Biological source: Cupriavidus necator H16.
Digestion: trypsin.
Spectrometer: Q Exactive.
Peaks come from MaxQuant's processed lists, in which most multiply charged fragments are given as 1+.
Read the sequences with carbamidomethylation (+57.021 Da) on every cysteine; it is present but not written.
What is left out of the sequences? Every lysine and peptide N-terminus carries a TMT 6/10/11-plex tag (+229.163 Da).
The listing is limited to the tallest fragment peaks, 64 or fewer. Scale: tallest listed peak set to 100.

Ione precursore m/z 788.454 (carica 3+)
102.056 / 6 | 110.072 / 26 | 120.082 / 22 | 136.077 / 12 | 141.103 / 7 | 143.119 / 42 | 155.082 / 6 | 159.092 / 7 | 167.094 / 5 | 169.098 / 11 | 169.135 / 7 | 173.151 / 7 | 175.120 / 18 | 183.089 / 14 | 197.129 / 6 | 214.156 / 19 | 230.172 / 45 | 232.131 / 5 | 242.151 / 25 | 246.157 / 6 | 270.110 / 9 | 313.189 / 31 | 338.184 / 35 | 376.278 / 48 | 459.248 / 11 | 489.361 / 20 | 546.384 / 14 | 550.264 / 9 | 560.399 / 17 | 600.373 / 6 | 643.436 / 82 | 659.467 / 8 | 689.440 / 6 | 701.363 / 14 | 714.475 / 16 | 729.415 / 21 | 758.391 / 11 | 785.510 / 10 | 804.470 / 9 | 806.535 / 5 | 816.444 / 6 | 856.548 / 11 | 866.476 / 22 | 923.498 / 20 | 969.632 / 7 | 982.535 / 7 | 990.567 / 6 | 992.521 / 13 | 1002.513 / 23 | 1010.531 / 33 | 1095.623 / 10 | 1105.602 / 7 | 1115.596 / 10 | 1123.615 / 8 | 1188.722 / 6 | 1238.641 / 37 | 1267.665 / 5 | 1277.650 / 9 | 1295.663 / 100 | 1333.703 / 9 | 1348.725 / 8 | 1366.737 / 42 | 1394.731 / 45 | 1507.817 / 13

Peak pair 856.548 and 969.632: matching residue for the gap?
Spacing 113.084 -> leucine or isoleucine (L/I), residue mass 113.084.

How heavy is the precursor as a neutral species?
Neutral mass: 2362.340 Da; formula: (m/z − 1.00728) × 3.

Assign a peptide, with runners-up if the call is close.
WLAEHGSLDGVIAAAPGIK
Estimated probability: 99%

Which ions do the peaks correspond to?
1295.663 b10 | 643.436 y4 | 376.278 y1 | 1394.731 b11 | 230.172 cleaved tag | 1366.737 a11 | 1238.641 b9 | 1010.531 b7 | 110.072 immonium H | 866.476 b5 | 729.415 b4 | 489.361 y2 | 923.498 b6 | 714.475 y5 | 546.384 y3 | 1507.817 b12 | 992.521 b7-H2O | 856.548 y7 | 169.098 internal-AP | 785.510 y6 | 1095.623 a8 | 1277.650 b10-H2O | 1123.615 b8 | 141.103 internal-AP-CO | 1105.602 b8-H2O | 982.535 a7 | 969.632 y8 | 159.092 immonium W | 600.373 b3 | 102.056 immonium E | 816.444 b14-H2O²⁺ | 155.082 internal-PG | 1267.665 a10

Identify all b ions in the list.
b3, b4, b5, b6, b7, b8, b9, b10, b11 and b12.

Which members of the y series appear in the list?
y1, y2, y3, y4, y5, y6, y7 and y8.